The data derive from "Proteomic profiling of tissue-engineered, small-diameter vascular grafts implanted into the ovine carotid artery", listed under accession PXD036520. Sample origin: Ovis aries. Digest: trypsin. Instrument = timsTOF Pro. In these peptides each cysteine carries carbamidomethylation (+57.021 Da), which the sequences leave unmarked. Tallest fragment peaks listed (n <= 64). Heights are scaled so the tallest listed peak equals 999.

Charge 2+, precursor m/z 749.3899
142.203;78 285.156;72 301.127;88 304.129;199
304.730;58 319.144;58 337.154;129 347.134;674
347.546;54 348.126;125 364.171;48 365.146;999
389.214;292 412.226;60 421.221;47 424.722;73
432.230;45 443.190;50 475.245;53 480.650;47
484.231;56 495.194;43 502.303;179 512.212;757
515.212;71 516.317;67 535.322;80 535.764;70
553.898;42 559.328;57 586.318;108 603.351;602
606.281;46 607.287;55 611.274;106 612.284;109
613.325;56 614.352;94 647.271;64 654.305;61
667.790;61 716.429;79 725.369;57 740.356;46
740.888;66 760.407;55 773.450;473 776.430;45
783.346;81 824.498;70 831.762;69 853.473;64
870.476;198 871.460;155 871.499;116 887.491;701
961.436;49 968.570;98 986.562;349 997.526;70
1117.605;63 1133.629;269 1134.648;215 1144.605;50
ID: [Carbamyl]-SSFFVNGLTLGGQK (90%)
Calculated mass: 1496.7623 Da
Error: +1.9 ppm
Share of listed intensity explained: 63%
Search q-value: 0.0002
Ions assigned:
389.214,y4+
502.303,y5+
603.351,y6+
716.429,y7+
773.450,y8+
887.491,y9+
986.562,y10+
1133.629,y11+
365.146,b3+
512.212,b4+
611.274,b5+
586.318,y6-NH3+
870.476,y9-NH3+
347.134,b3-H2O+
337.154,a3+
285.156,int(NGL)